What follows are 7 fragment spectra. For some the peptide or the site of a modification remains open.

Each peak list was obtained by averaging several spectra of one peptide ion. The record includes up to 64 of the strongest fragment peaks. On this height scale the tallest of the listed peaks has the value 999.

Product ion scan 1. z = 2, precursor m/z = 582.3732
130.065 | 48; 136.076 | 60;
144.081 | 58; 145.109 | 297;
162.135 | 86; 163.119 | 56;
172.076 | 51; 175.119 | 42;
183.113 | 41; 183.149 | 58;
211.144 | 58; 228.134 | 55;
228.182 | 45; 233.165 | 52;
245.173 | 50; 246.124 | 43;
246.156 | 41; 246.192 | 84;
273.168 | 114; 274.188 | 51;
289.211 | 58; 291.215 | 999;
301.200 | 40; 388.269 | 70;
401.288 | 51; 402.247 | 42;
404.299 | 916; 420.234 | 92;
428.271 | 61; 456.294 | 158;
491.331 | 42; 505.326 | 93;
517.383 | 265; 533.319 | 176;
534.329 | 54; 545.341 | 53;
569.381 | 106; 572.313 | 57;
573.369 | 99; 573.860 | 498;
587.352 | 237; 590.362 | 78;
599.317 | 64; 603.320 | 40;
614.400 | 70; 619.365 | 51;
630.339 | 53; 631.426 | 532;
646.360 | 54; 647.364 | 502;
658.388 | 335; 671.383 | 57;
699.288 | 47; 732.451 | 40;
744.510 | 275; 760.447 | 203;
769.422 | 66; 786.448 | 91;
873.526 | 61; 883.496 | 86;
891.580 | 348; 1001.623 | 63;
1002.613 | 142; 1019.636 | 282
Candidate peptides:
* [iTRAQ4plex]-QFLNILK[iTRAQ4plex] 99%
Modifications: an iTRAQ 4-plex tag on the N-terminus and an iTRAQ 4-plex tag on K7; Chemical formula: C50[13C]6H94N12[15N]2O12; Bonds covered: 6 of 6
Annotation: 291.22 = y1 | 404.30 = y2 | 517.38 = y3 | 631.43 = y4 | 744.51 = y5 | 891.58 = y6 | 273.17 = b1 | 420.23 = b2 | 533.32 = b3 | 647.36 = b4 | 760.45 = b5 | 873.53 = b6 | 274.19 = y1-NH3 | 614.40 = y4-NH3 | 630.34 = b4-NH3 | 245.17 = a1 | 505.33 = a3 | 619.37 = a4 | 732.45 = a5 | 573.37 = precursor-H2O 2+ | 573.86 = precursor-NH3 2+ | 228.13 = internal LN | 145.11 = whole tag | 534.33 = b3 isotope

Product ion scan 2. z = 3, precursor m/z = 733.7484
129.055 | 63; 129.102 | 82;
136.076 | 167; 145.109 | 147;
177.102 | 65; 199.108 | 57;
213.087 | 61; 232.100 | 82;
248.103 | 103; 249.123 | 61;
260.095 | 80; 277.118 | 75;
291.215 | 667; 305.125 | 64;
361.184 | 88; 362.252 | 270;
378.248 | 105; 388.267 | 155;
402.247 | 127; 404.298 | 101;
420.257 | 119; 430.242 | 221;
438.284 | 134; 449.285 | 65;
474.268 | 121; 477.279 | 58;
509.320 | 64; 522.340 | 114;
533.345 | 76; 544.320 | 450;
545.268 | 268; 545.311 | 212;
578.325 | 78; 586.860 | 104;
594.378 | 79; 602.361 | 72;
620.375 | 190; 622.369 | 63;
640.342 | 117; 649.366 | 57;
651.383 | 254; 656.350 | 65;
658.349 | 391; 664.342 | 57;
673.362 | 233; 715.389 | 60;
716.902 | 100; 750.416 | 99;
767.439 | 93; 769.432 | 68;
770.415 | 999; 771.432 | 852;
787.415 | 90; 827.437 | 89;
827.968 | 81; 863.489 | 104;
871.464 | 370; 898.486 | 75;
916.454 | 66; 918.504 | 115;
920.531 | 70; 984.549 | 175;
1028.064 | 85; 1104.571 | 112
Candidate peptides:
* [iTRAQ4plex]-SELAILK[iTRAQ4plex]EEMFSLEK[iTRAQ4plex] 99%
Modifications: an iTRAQ 4-plex tag on the N-terminus, an iTRAQ 4-plex tag on K7 and an iTRAQ 4-plex tag on K15; Chemical formula: C91[13C]9H167N20[15N]3O29S; Bonds covered: 13 of 14
Annotation: 291.22 = y1 | 420.26 = y2 | 533.35 = y3 | 620.38 = y4 | 767.44 = y5 | 898.49 = y6 | 771.43 = y10 2+ | 827.97 = y11 2+ | 863.49 = y12 2+ | 984.55 = y14 2+ | 361.18 = b2 | 474.27 = b3 | 545.31 = b4 | 522.34 = b7 2+ | 586.86 = b8 2+ | 651.38 = b9 2+ | 716.90 = b10 2+ | 402.25 = y2-H2O | 602.36 = y4-H2O | 750.42 = y5-NH3 | 145.11 = whole tag

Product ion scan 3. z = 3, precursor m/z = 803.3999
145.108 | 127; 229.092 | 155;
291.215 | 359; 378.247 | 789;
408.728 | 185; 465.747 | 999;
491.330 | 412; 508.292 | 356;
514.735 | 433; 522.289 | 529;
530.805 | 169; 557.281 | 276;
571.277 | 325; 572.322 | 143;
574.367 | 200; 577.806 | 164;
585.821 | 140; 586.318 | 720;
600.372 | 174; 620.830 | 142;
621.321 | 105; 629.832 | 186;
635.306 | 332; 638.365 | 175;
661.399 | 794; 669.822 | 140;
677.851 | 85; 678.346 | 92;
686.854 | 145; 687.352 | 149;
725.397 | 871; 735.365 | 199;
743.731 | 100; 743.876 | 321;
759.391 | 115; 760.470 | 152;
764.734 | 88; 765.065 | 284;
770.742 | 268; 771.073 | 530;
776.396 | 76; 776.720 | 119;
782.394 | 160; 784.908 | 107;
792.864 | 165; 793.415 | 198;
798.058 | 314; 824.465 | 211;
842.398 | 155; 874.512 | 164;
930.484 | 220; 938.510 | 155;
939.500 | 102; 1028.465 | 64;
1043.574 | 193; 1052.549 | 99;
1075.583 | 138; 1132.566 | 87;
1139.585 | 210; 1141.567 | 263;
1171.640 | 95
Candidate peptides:
* [iTRAQ4plex]-NK[iTRAQ4plex]S[Phospho]SENIQSNNVSM[Oxidation]ISK[iTRAQ4plex] 65%
* [iTRAQ4plex]-NK[iTRAQ4plex]SS[Phospho]ENIQSNNVSM[Oxidation]ISK[iTRAQ4plex] 35%
The peaks do not settle the modification site.
Annotation (top candidate): 291.22 = y1 | 378.25 = y2 | 491.33 = y3 | 638.37 = y4 | 725.40 = y5 | 824.47 = y6 | 938.51 = y7 | 1052.55 = y8 | 1139.59 = y9 | 1028.47 = b6 | 514.74 = b6 2+ | 571.28 = b7 2+ | 635.31 = b8 2+ | 792.86 = b11 2+ | 842.40 = b12 2+ | 574.37 = y4-CH4SO | 661.40 = y5-CH4SO | 760.47 = y6-CH4SO | 874.51 = y7-CH4SO | 1075.58 = y9-CH4SO | 600.37 = b3-H3PO4 | 408.73 = b5-H3PO4 2+ | 930.48 = b6-H3PO4 | 465.75 = b6-H3PO4 2+ | 1043.57 = b7-H3PO4 | 522.29 = b7-H3PO4 2+ | 1171.64 = b8-H3PO4 | 586.32 = b8-H3PO4 2+ | 629.83 = b9-H3PO4 2+ | 669.82 = b9-H2O 2+ | 686.85 = b10-H3PO4 2+ | 743.88 = b11-H3PO4 2+ | 793.42 = b12-H3PO4 2+ | 770.74 = precursor-H3PO4 3+ | 229.09 = internal NN | 145.11 = whole tag | 687.35 = b10-H3PO4 2+ isotope | 771.07 = precursor-H3PO4 3+ isotope | 939.50 = y7 isotope

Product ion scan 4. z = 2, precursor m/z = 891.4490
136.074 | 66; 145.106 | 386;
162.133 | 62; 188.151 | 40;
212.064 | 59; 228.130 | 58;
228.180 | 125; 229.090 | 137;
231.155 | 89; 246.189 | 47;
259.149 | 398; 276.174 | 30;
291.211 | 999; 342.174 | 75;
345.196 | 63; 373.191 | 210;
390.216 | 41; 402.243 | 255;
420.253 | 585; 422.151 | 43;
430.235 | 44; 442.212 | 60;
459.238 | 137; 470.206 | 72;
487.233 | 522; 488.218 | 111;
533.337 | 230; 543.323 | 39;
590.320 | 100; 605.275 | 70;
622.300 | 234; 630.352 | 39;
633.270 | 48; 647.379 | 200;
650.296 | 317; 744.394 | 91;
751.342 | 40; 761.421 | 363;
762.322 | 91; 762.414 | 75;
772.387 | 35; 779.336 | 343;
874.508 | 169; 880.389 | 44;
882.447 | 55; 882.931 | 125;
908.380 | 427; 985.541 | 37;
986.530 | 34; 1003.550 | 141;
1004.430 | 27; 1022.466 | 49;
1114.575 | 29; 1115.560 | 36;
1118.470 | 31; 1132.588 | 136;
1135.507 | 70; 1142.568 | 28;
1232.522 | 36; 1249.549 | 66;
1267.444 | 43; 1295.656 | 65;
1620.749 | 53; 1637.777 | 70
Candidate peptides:
* [iTRAQ4plex]-NNNYEEINNIEK[iTRAQ4plex] 99%
Modifications: an iTRAQ 4-plex tag on the N-terminus and an iTRAQ 4-plex tag on K12; Chemical formula: C70[13C]6H120N20[15N]2O27; Bonds covered: 11 of 11
Annotation: 291.21 = y1 | 420.25 = y2 | 533.34 = y3 | 647.38 = y4 | 761.42 = y5 | 874.51 = y6 | 1003.55 = y7 | 1132.59 = y8 | 1295.66 = y9 | 259.15 = b1 | 373.19 = b2 | 487.23 = b3 | 650.30 = b4 | 779.34 = b5 | 908.38 = b6 | 1135.51 = b8 | 1249.55 = b9 | 402.24 = y2-H2O | 630.35 = y4-NH3 | 744.39 = y5-NH3 | 985.54 = y7-H2O | 986.53 = y7-NH3 | 1114.58 = y8-H2O | 1115.56 = y8-NH3 | 470.21 = b3-NH3 | 633.27 = b4-NH3 | 762.32 = b5-NH3 | 1004.43 = b7-NH3 | 1118.47 = b8-NH3 | 1232.52 = b9-NH3 | 231.16 = a1 | 345.20 = a2 | 459.24 = a3 | 622.30 = a4 | 751.34 = a5 | 880.39 = a6 | 882.45 = precursor-H2O 2+ | 882.93 = precursor-NH3 2+ | 228.13 = internal IN | 229.09 = internal NN | 342.17 = internal INN | 422.15 = internal YEE | 136.07 = imm(Y) | 145.11 = whole tag | 762.41 = y5 isotope

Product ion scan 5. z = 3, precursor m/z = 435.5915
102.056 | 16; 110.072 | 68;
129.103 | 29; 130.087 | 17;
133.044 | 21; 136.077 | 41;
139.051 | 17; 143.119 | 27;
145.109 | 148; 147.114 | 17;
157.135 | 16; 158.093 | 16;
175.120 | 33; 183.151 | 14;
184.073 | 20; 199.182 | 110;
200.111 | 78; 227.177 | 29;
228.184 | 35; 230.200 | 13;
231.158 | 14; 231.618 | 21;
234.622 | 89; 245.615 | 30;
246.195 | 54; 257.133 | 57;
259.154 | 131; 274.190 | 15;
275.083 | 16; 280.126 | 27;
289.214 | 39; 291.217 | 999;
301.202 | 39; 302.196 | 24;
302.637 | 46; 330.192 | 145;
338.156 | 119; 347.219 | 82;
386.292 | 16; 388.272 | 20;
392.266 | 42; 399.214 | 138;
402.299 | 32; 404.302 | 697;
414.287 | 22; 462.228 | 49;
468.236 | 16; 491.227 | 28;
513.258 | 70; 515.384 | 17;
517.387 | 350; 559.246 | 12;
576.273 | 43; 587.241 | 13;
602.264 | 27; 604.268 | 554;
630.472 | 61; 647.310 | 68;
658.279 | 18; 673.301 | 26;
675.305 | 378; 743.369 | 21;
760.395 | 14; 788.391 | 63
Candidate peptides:
* [iTRAQ4plex]-NAC[Carbamidomethyl]NALLLK[iTRAQ4plex] 99%
Modifications: an iTRAQ 4-plex tag on the N-terminus, carbamidomethylation on C3 and an iTRAQ 4-plex tag on K9; Chemical formula: C51[13C]6H101N15[15N]2O15S; Bonds covered: 7 of 8
Annotation: 291.22 = y1 | 404.30 = y2 | 517.39 = y3 | 630.47 = y4 | 259.15 = b1 | 330.19 = b2 | 604.27 = b4 | 675.31 = b5 | 788.39 = b6 | 274.19 = y1-NH3 | 386.29 = y2-H2O | 587.24 = b4-NH3 | 658.28 = b5-NH3 | 231.16 = a1 | 302.20 = a2 | 462.23 = a3 | 576.27 = a4 | 647.31 = a5 | 760.40 = a6 | 199.18 = internal LL-CO | 227.18 = internal LL | 275.08 = internal C[Carbamidomethyl]N | 133.04 = imm(C(cam)) | 145.11 = whole tag

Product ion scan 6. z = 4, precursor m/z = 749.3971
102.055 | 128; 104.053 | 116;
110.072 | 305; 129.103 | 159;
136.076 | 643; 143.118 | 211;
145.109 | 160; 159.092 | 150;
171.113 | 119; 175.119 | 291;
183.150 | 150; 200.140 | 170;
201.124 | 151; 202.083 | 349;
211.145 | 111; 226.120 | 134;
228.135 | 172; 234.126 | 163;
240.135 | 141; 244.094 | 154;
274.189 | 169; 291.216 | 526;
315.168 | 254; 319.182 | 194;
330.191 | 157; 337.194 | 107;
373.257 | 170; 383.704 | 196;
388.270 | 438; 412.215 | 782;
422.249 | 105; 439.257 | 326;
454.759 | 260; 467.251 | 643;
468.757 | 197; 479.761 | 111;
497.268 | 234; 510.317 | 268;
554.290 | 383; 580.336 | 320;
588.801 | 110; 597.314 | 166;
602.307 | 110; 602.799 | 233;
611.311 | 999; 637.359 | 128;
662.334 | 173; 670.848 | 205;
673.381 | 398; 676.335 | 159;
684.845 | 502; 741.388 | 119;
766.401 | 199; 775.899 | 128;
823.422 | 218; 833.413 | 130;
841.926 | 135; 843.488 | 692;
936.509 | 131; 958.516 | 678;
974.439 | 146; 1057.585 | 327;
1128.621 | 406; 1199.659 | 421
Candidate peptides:
* [iTRAQ4plex]-NAHLGEGLGNNFLSNIAAVDGIYHVVR 99%
Modifications: an iTRAQ 4-plex tag on the N-terminus; Chemical formula: C130[13C]3H208N39[15N]O39; Bonds covered: 23 of 26
Annotation: 175.12 = y1 | 274.19 = y2 | 373.26 = y3 | 510.32 = y4 | 673.38 = y5 | 337.19 = y5 2+ | 843.49 = y7 | 422.25 = y7 2+ | 958.52 = y8 | 479.76 = y8 2+ | 1057.59 = y9 | 1128.62 = y10 | 1199.66 = y11 | 330.19 = b2 | 467.25 = b3 | 234.13 = b3 2+ | 580.34 = b4 | 637.36 = b5 | 319.18 = b5 2+ | 766.40 = b6 | 383.70 = b6 2+ | 823.42 = b7 | 412.22 = b7 2+ | 936.51 = b8 | 468.76 = b8 2+ | 497.27 = b9 2+ | 554.29 = b10 2+ | 611.31 = b11 2+ | 684.85 = b12 2+ | 741.39 = b13 2+ | 841.93 = b15 2+ | 602.31 = b11-H2O 2+ | 602.80 = b11-NH3 2+ | 676.34 = b12-NH3 2+ | 775.90 = b14-H2O 2+ | 833.41 = b15-NH3 2+ | 439.26 = a3 | 143.12 = internal LG-CO | 171.11 = internal LG | 200.14 = internal NI-CO | 201.12 = internal LS | 202.08 = internal SN | 228.14 = internal NI | 244.09 = internal GEG | 315.17 = internal LSN | 102.06 = imm(E) | 110.07 = imm(H) | 136.08 = imm(Y) | 145.11 = whole tag

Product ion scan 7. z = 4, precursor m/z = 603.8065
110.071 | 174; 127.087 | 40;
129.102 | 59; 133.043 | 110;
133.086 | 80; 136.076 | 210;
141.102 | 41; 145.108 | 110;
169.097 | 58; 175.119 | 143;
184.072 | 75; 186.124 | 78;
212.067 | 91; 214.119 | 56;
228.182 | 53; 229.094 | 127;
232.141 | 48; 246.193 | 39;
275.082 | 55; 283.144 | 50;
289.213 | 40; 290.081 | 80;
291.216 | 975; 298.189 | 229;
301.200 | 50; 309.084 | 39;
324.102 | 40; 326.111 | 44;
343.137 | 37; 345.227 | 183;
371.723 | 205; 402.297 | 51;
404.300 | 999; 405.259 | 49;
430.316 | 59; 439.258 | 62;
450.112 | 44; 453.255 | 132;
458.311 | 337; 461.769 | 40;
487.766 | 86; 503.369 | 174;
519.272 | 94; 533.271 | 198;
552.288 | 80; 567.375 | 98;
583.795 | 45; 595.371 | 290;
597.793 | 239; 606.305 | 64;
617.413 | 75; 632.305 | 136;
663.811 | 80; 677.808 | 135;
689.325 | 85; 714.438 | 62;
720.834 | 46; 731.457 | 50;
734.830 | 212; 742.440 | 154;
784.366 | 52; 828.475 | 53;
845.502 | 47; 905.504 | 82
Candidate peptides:
* [iTRAQ4plex]-SIIHFYC[Carbamidomethyl]EC[Carbamidomethyl]NVNNNVIK[iTRAQ4plex] 99%
Modifications: an iTRAQ 4-plex tag on the N-terminus, carbamidomethylation on C7, carbamidomethylation on C9 and an iTRAQ 4-plex tag on K17; Chemical formula: C100[13C]6H166N28[15N]2O30S2; Bonds covered: 16 of 16
Annotation: 291.22 = y1 | 404.30 = y2 | 503.37 = y3 | 617.41 = y4 | 731.46 = y5 | 845.50 = y6 | 232.14 = b1 | 345.23 = b2 | 458.31 = b3 | 595.37 = b4 | 298.19 = b4 2+ | 742.44 = b5 | 371.72 = b5 2+ | 905.50 = b6 | 453.26 = b6 2+ | 533.27 = b7 2+ | 597.79 = b8 2+ | 677.81 = b9 2+ | 734.83 = b10 2+ | 784.37 = b11 2+ | 828.48 = y6-NH3 | 430.32 = a3 | 567.38 = a4 | 714.44 = a5 | 186.12 = internal NV-CO | 214.12 = internal NV | 229.09 = internal NN | 275.08 = internal C[Carbamidomethyl]N | 290.08 = internal C[Carbamidomethyl]E | 324.10 = internal YC[Carbamidomethyl] | 343.14 = internal NNN | 450.11 = internal C[Carbamidomethyl]EC[Carbamidomethyl] | 110.07 = imm(H) | 133.04 = imm(C(cam)) | 136.08 = imm(Y) | 145.11 = whole tag

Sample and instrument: This sample is of Plasmodium falciparum origin. Tandem mass spectra were obtained by HCD.